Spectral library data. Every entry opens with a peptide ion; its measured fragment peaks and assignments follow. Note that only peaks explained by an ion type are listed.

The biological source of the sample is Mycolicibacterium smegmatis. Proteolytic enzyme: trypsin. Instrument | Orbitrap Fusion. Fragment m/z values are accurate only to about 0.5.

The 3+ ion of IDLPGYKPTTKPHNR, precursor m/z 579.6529
136.14   135 <Imm-Y>
158.04   40 <y1-17>
175.10   178 <y1>
201.20   282 <a2>
229.15   511 <b2>
262.22   286 <y4(2+)>
426.16   114 <y3>
466.16   668 <y12(3+)>
475.83   152 <y8(2+)>
523.25   687 <y4>
524.24   206 <y4 isotope>
539.88   195 <y9(2+)>
621.44   54 <y10(2+)>
650.11   156 <y11(2+)>
698.64   804 <y12(2+)>
752.36   61 <y6>
853.51   39 <y7>
932.52   59 <y8-18>
950.55   999 <y8>
951.64   584 <y8 isotope>
1078.73   69 <y9>
1241.57   13 <y10>
1395.81   46 <y12>
Match probability: 99%

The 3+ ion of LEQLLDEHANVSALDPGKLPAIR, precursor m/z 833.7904
175.12   138 <y1>
215.13   212 <a2>
243.13   144 <b2>
371.19   289 <b3>
426.44   999 <y8(2+)>
456.35   354 <y4>
484.21   212 <b4>
540.47   176 <y10(2+)>
569.36   224 <y5>
570.23   86 <y5 isotope>
582.32   83 <b10(2+)>
666.50   118 <b12-18(2+)>
697.45   193 <y6>
698.51   86 <y6 isotope>
701.94   73 <b13-18(2+)>
754.42   306 <y7>
761.37   81 <y15(2+)>
796.39   105 <y22(3+)>
851.62   727 <y8>
852.55   455 <y8 isotope>
952.24   133 <y18(2+)>
966.62   159 <y9>
967.63   102 <y9 isotope>
1008.75   93 <y19(2+)>
1065.36   62 <y20(2+)>
1129.34   52 <y21(2+)>
1163.58   61 <b10>
1237.75   72 <y12>
1238.79   68 <y12 isotope>
Match probability: 99%

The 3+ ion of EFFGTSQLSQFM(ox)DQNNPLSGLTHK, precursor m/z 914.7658
120.18   300 <Imm-F>
147.24   142 <y1>
249.13   999 <a2>
277.16   464 <b2>
284.18   234 <y2>
385.23   238 <y3>
406.26   195 <b3-18>
424.29   138 <b3>
555.40   359 <y5>
556.35   128 <y5 isotope>
564.25   102 <b5-18>
641.31   512 <a6>
852.54   512 <y8>
853.46   207 <y8 isotope>
966.72   121 <y9>
1080.71   80 <y10>
1160.37   92 <y21(2+)>
1208.61   87 <y11>
1323.67   134 <y12>
Match probability: 99%

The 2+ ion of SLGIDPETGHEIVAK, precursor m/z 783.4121
129.16   172 <y1-18>
147.12   124 <y1>
173.15   999 <a2>
201.15   447 <b2>
218.20   315 <y2>
240.09   79 <b3-18>
258.12   998 <b3>
317.37   92 <y3>
343.26   181 <a4>
371.29   93 <b4>
483.29   67 <y9-18(2+)>
531.86   73 <y10-18(2+)>
541.07   574 <y10(2+)>
683.50   52 <y13(2+)>
753.43   136 <y7>
785.48   110 <a8>
854.45   148 <y8>
965.49   57 <y9-18>
983.62   87 <y9>
1062.55   71 <y10-18>
1080.67   611 <y10>
1081.62   494 <y10 isotope>
1195.66   268 <y11>
1196.64   218 <y11 isotope>
1249.57   53 <b12>
1290.77   71 <y12-18>
1365.74   86 <y13>
Match probability: 99%

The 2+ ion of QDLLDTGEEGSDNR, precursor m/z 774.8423
158.07   70 <y1-17>
175.12   281 <y1>
216.12   117 <a2>
226.11   316 <b2-18>
244.10   701 <b2>
272.18   150 <y2-17>
289.20   788 <y2>
339.16   311 <b3-18>
357.18   757 <b3>
452.23   80 <b4-18>
453.17   185 <b4-17>
470.26   99 <b4>
491.31   80 <y4>
548.22   380 <y5>
549.09   94 <y5 isotope>
567.35   161 <b5-18>
677.21   210 <y6>
678.24   94 <y6 isotope>
765.94   492 <prec-18(2+)>
806.41   156 <y7>
863.38   534 <y8>
864.32   116 <y8 isotope>
946.50   79 <y9-18>
964.45   957 <y9>
965.27   163 <y9 isotope>
1079.51   999 <y10>
1080.52   190 <y10 isotope>
1192.59   409 <y11>
1193.55   89 <y11 isotope>
1305.65   237 <y12>
1306.72   93 <y12 isotope>
Match probability: 99%